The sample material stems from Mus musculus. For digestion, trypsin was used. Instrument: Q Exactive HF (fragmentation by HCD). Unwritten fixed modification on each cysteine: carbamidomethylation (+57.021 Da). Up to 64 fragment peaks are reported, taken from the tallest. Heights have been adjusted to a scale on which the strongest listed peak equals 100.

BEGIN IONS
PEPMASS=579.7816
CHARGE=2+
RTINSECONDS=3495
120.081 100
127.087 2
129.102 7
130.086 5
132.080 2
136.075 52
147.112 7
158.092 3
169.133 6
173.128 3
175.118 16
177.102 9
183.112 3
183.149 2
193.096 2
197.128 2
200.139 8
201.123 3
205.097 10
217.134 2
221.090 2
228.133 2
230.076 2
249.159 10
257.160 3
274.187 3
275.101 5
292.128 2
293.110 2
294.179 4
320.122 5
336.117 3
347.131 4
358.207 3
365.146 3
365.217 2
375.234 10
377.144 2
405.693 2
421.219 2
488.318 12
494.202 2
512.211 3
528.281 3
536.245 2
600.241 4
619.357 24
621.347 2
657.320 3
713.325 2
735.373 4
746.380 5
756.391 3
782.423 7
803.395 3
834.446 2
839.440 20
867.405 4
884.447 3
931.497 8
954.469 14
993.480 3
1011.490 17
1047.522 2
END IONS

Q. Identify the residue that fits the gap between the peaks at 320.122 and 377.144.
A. Spacing 57.022 -> glycine (G), residue mass 57.021.

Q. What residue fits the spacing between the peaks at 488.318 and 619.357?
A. Gap of 131.039 observed, consistent with residue mass 131.040 for methionine (M).

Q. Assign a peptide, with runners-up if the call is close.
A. FGDGYMITVR
Chance of being right: 99%

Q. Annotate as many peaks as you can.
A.
120.08	F immonium
136.08	Y immonium
158.09	y1-NH3
173.13	int(TV-CO)
175.12	y1
177.10	a2
183.11	int(TV-H2O)
193.10	int(GY-CO)
201.12	int(TV)
205.10	b2
221.09	int(GY)
230.08	int(GDG)
257.16	y2-NH3
274.19	y2
292.13	a3
320.12	b3
336.12	int(DGY)
358.21	y3-NH3
375.23	y3
377.14	b4
488.32	y4
619.36	y5
782.42	y6
839.44	y7
954.47	y8
993.48	y9-H2O
1011.49	y9

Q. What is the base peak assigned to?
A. m/z 120.081 corresponds to F immonium, i.e. the immonium ion of phenylalanine.

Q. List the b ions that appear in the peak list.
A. b2, b3 and b4.

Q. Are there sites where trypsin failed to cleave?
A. No.

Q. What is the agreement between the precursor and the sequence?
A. Theoretical m/z = 579.7842, thus error = -4.6 ppm.